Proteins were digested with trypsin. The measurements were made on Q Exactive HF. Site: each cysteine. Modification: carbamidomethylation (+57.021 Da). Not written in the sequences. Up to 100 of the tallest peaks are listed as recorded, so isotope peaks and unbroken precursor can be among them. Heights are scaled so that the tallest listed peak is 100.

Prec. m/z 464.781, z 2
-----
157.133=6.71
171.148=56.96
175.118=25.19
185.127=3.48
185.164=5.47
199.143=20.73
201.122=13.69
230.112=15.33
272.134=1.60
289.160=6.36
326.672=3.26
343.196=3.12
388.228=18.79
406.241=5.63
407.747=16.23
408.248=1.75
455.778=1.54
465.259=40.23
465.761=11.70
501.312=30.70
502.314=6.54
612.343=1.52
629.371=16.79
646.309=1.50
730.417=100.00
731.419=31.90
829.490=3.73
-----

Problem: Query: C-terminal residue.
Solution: The residue is arginine (R).

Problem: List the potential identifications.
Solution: VVTQLVNR
Estimated confidence: near certain, 99%
Runners-up: none

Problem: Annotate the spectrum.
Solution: {"171.148": "a2", "175.118": "y1", "199.143": "b2", "201.122": "int. VT", "230.112": "int. TQ", "272.134": "y2-NH3", "289.160": "y2", "343.196": "int. TQL", "388.228": "y3", "406.241": "y7-H2O^2", "455.778": "prec-H2O^2", "501.312": "y4", "502.314": "y4 isotope", "612.343": "y5-NH3", "629.371": "y5", "730.417": "y6", "731.419": "y6 isotope", "829.490": "y7"}